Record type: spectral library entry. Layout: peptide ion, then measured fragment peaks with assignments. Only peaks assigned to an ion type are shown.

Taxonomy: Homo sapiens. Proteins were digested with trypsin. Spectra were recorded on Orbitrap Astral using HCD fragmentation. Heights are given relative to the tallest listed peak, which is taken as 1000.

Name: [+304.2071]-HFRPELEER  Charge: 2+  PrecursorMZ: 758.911
[110.071, 65] immonium H
[112.087, 121] immonium R-NH3
[158.091, 49] y_1-NH3+
[175.119, 708] y_1+
[227.103, 68] internal-PE
[287.133, 80] y_2-NH3+
[304.161, 753] y_2+
[305.215, 68] tag ion
[442.274, 201] b_1+
[546.285, 189] y_4+
[589.344, 95] b_2+
[598.272, 43] internal-PELEE
[607.339, 49] b_7++
[671.854, 53] b_8++
[728.418, 151] b_3-NH3+
[745.441, 153] b_3+
[749.908, 78] parent-H2O++
[750.396, 1000] parent-NH3++
[755.356, 38] y_6-NH3+
[772.381, 184] y_6+
[911.458, 50] y_7-NH3+
[943.539, 39] a_5+
[954.507, 45] b_5-NH3+
[971.537, 132] b_5+
[1058.517, 48] y_8-NH3+
[1185.670, 203] a_7+
[1213.666, 336] b_7+
[1342.699, 202] b_8+
Reliability: confident, 99%

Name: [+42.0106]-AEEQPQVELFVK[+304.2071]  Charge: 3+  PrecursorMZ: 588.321
[114.054, 340] b_1+
[120.080, 635] immonium F
[243.096, 232] b_2+
[305.213, 111] tag ion
[369.142, 80] internal-EEQ-H2O
[372.139, 70] b_3+
[387.150, 66] internal-EEQ
[451.320, 1000] y_1+
[454.227, 444] internal-PQVE
[500.199, 82] b_4+
[550.385, 498] y_2+
[632.383, 105] y_8++
[697.455, 167] y_3+
[810.537, 169] y_4+
[1038.655, 91] y_6+
Reliability: confident, 99%

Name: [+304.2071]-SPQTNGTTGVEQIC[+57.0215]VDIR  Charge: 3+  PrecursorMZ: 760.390
[157.096, 63] internal-GV
[175.118, 389] y_1+
[226.118, 73] internal-PQ
[240.097, 51] internal-EQ-H2O
[258.107, 107] internal-EQ
[271.176, 52] y_2-NH3+
[288.202, 1000] y_2+
[392.246, 535] b_1+
[403.230, 197] y_3+
[617.359, 471] b_3+
[662.327, 405] y_5+
[690.415, 60] a_4+
[718.405, 210] b_4+
[754.383, 75] parent-H2O+++
[775.413, 225] y_6+
[832.444, 143] b_5+
[885.462, 101] y_7-H2O+
[889.468, 77] b_6+
[903.467, 214] y_7+
[990.525, 96] b_7+
[1014.497, 94] y_8-H2O+
[1032.513, 488] y_8+
[1131.584, 192] y_9+
[1148.576, 64] b_9+
[1188.602, 358] y_10+
[1289.656, 264] y_11+
[1358.696, 79] b_11-H2O+
[1359.702, 87] b_11-H2O+ isotope
[1390.705, 63] y_12+
[1447.728, 52] y_13+
Reliability: confident, 99%